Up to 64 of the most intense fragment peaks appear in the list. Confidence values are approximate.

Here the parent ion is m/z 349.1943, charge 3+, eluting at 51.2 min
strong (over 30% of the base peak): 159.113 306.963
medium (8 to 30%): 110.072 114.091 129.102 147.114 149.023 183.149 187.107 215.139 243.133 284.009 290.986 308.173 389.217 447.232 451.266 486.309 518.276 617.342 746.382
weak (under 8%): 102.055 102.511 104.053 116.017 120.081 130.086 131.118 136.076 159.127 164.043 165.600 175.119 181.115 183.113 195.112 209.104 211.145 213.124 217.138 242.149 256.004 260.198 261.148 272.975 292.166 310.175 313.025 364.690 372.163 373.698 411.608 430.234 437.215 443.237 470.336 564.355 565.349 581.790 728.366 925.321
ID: SVLEVAHYK
Match confidence: firm
Calculated monoisotopic mass: 1044.5604 Da
Mass error: +0.6 ppm
Share of listed intensity explained: 56%
Source protein: Complement component C8 beta chain (C8b, Q8BH35)
Position in protein: 296-304
Protein's organism: Mus musculus
Precursor neutral mass: 1044.561 Da
Stretches of unproven order: S1-V2
Peak labels:
| m/z | ion |
|---|---|
| 102.055 | imm(E) |
| 110.072 | imm(H) |
| 129.102 | y1-H2O |
| 130.086 | y1-NH3 |
| 136.076 | imm(Y) |
| 147.114 | y1 |
| 159.113 | a2 |
| 187.107 | b2 |
| 209.104 | int(AH) |
| 215.139 | int(LE-CO) |
| 243.133 | int(LE) |
| 292.166 | y2-H2O |
| 308.173 | int(VAH) |
| 310.175 | y2 |
| 364.690 | y6-H2O^2+ |
| 372.163 | int(AHY) |
| 373.698 | y6^2+ |
| 430.234 | y7^2+ |
| 437.215 | int(EVAH) |
| 447.232 | y3 |
| 518.276 | y4 |
| 617.342 | y5 |
| 728.366 | y6-H2O |
| 746.382 | y6 |

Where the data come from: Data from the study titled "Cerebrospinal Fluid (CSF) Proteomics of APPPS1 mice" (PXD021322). Species of origin: Mus musculus. Recorded for this sample: material: cerebrospinal fluid; time: adult. The protein sample was treated with trypsin for digestion. Mass spectrometer Q Exactive, fragmentation HCD.